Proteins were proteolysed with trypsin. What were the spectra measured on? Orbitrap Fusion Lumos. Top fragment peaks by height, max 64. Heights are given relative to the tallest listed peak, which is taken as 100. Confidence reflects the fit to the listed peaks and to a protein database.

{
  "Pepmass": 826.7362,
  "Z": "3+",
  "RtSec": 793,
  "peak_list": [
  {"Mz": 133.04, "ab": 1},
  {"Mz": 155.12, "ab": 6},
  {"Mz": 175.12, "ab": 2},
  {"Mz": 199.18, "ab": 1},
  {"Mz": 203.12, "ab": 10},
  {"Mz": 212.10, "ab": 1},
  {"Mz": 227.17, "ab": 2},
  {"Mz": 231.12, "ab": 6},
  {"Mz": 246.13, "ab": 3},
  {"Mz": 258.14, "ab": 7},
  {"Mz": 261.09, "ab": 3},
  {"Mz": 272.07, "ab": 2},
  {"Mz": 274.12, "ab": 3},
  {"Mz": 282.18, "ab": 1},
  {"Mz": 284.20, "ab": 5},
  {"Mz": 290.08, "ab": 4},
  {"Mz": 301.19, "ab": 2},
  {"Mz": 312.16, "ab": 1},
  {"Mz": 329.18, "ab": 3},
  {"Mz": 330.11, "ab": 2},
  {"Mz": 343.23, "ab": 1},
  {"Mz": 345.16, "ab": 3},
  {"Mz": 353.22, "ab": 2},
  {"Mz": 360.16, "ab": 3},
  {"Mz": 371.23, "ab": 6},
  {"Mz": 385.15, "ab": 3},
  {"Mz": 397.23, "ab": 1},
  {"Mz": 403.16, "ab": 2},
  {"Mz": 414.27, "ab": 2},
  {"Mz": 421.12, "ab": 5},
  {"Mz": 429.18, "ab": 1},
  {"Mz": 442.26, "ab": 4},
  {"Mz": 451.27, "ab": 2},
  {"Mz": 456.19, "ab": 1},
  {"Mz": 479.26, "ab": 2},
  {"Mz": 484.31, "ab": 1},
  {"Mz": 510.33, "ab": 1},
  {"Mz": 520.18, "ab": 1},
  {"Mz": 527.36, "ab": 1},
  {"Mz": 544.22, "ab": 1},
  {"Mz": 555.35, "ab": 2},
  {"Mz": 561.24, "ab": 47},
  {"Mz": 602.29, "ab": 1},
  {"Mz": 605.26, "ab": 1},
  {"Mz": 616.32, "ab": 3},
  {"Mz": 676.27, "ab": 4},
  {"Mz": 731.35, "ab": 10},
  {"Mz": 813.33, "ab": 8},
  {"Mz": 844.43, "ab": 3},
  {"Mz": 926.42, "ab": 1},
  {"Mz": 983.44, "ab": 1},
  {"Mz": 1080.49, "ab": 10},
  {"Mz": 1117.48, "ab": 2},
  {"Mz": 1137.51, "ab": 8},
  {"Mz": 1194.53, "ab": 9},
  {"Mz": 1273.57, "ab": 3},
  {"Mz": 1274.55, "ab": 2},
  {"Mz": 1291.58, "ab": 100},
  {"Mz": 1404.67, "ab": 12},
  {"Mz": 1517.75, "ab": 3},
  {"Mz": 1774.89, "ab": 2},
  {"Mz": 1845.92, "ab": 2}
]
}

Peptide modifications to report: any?
Yes, the peptide bears carbamidomethylation on C4 and carbamidomethylation on C21.

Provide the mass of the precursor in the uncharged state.
Result 2477.187 Da; calc: (m/z − 1.00728) × 3.

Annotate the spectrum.
175.12: y1, 561.24: y4, 676.27: y5, 813.33: y6, 926.42: y7, 983.44: y8, 1080.49: y9, 1137.51: y10, 1194.53: y11, 1291.58: y12, 1404.67: y13, 1517.75: y14, 844.43: y16++, 1774.89: y17, 1845.92: y18, 231.12: b2, 360.16: b3, 544.22: y4-NH3, 1273.57: y12-H2O, 1274.55: y12-NH3, 203.12: a2, 199.18: IL-CO internal, 212.10: PGG internal, 227.17: IL internal, 246.13: C[Carbamidomethyl]L-CO internal, 258.14: SGI internal, 261.09: ME internal, 272.07: EC[Carbamidomethyl]-H2O internal, 274.12: C[Carbamidomethyl]L internal, 284.20: GIL internal, 290.08: EC[Carbamidomethyl] internal, 329.18: LASG internal, 345.16: C[Carbamidomethyl]LA internal, 371.23: SGIL internal, 385.15: EC[Carbamidomethyl]L-H2O internal, 403.16: EC[Carbamidomethyl]L internal, 421.12: MEC[Carbamidomethyl] internal, 479.26: PGGPGL internal, 133.04: imm(C(cam))

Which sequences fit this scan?
1) VMEC[Carbamidomethyl]LASGILLPGGPGLHDPC[Carbamidomethyl]ER (confidence 0.99)